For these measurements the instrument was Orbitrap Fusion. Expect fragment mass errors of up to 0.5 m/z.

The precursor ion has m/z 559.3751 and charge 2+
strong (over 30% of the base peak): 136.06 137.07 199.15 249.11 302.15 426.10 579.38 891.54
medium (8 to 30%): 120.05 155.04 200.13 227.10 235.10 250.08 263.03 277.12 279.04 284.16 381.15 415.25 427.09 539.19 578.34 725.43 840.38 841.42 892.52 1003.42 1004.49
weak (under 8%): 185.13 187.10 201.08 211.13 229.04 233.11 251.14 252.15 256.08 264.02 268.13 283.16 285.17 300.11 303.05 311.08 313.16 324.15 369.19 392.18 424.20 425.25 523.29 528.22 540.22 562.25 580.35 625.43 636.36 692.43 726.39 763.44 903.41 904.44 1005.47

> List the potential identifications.
LLGAALPLLTK[Label:13C(6)15N(2)] (very high)

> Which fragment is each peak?
199.15 = a2; 426.10 = b5; 579.38 = y5; 891.54 = y9; 155.04 = y1; 427.09 = b5+i; 1004.49 = y10; 284.16 = b3; 892.52 = y9+i; 227.10 = b2; 539.19 = b6; 580.35 = y5+i; 369.19 = y3; 763.44 = y7; 692.43 = y6; 1005.47 = y10+i; 636.36 = b7; 540.22 = b6+i; 562.25 = y5-NH3

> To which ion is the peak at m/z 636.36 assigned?
The peak at m/z 636.36 is the ion b7, which here means the first 7 residues (LLGAALP), charge 1+.

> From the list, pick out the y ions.
y1, y3, y5, y6, y7, y9 and y10.

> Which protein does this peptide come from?
Myb-binding protein 1A (MYBBP1A, Q9BQG0), residues 308 to 318.

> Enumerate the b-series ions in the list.
b2, b3, b5, b6 and b7.